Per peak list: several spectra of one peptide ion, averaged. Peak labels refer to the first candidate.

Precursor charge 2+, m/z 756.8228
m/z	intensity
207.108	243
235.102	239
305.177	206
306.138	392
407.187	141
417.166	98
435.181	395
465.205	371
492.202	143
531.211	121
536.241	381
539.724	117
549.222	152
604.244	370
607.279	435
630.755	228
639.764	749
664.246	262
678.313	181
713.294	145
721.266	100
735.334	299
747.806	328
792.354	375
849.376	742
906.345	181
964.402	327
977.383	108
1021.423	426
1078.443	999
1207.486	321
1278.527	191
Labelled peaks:
207.108 → a2
235.102 → b2
305.177 → y3
306.138 → b3
407.187 → a4
417.166 → b4-H2O
435.181 → b4
465.205 → y4
492.202 → b5
531.211 → b6-H2O
536.241 → y5
539.724 → y13(2+)
549.222 → b6
604.244 → y14(2+)
607.279 → y6
630.755 → y15-H2O(2+)
639.764 → y15(2+)
664.246 → b7
678.313 → y7
713.294 → y16(2+)
721.266 → b8
735.334 → y8
747.806 → parent-H2O(2+)
792.354 → y9
849.376 → y10
906.345 → b11
964.402 → y11
977.383 → b12
1021.423 → y12
1078.443 → y13
1207.486 → y14
1278.527 → y15
Sequence: SFAEGGDGGGAAAC[Carbamidomethyl]TGK, near certain
PTMs: carbamidomethylation on C14
Molecular formula: C60H93N19O25S
Monoisotopic mass: 1511.6311 Da
Share of listed intensity explained: 100%
Protein: Kiwellin-1 (KWL1, A0A1D6GNR3)
Residues: 91-107
Protein's organism: Zea mays
Residues whose order the peaks leave open: T15-K17

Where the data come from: The sample derives from Zea mays. Acquired with CID fragmentation.